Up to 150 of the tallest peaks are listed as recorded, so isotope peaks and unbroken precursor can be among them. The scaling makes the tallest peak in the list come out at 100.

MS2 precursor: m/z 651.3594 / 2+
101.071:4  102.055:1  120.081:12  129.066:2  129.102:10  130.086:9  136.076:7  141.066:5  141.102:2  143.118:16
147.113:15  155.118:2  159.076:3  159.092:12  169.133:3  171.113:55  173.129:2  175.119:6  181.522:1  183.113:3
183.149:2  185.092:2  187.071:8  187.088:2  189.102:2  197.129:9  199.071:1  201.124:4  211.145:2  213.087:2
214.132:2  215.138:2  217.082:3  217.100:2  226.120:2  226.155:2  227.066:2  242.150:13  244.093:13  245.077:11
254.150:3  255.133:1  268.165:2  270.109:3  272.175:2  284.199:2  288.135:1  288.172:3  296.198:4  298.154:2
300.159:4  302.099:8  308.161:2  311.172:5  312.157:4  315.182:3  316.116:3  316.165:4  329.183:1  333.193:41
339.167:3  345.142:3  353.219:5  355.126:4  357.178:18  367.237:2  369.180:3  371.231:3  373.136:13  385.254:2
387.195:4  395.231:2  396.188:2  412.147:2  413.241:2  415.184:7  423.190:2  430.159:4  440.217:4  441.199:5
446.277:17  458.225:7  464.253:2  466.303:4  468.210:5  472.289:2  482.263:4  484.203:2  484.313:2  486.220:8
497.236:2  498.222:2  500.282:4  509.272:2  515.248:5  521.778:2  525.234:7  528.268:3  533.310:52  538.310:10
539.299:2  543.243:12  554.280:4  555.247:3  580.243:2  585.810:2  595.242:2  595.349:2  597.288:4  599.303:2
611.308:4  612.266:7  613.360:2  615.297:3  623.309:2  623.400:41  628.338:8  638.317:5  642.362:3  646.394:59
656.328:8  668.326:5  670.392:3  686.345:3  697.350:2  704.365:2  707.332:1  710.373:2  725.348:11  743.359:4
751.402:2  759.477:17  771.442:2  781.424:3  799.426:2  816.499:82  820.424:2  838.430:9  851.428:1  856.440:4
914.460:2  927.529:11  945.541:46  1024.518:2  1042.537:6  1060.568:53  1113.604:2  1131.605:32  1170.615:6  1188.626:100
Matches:
1) IGADEGILSLWK | 99%
Modified residues: none | Calculated mass: 1300.7027 Da | Matched intensity: 72% | Taxon: Pisum sativum
Assignments: 101.07 (GA-CO internal), 102.06 (immonium E), 129.07 (GA internal), 129.10 (y1-H2O), 130.09 (y1-NH3), 143.12 (a2), 147.11 (y1), 159.08 (AD-CO internal), 159.09 (immonium W), 171.11 (b2), 173.13 (LS-CO internal), 183.11 (LS-H2O internal), 187.07 (AD internal), 201.12 (LS internal), 217.08 (DE-CO internal), 227.07 (DE-H2O internal), 242.15 (b3), 244.09 (GAD internal), 245.08 (DE internal), 284.20 (GIL internal), 302.10 (DEG internal), 315.18 (y2-H2O), 316.12 (ADE internal), 316.17 (y2-NH3), 329.18 (a4), 333.19 (y2), 339.17 (b4-H2O), 357.18 (b4), 371.23 (GILS internal), 373.14 (GADE internal), 413.24 (EGIL internal), 415.18 (DEGI internal), 446.28 (y3), 458.23 (a5), 468.21 (b5-H2O), 486.22 (b5), 515.25 (a6), 521.78 (y9-H2O(2+)), 525.23 (b6-H2O), 533.31 (y4), 543.24 (b6), 585.81 (y11-H2O(2+)), 638.32 (b7-H2O), 646.39 (y5), 656.33 (b7), 751.40 (b8-H2O), 759.48 (y6), 816.50 (y7), 838.43 (b9-H2O), 856.44 (b9), 927.53 (y8-H2O), 945.54 (y8), 1060.57 (y9), 1113.60 (y10-H2O), 1131.61 (y10), 1170.62 (y11-H2O), 1188.63 (y11)

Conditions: Origin (species): Lathyrus oleraceus. The digesting enzyme was trypsin. Instrument: Orbitrap Eclipse.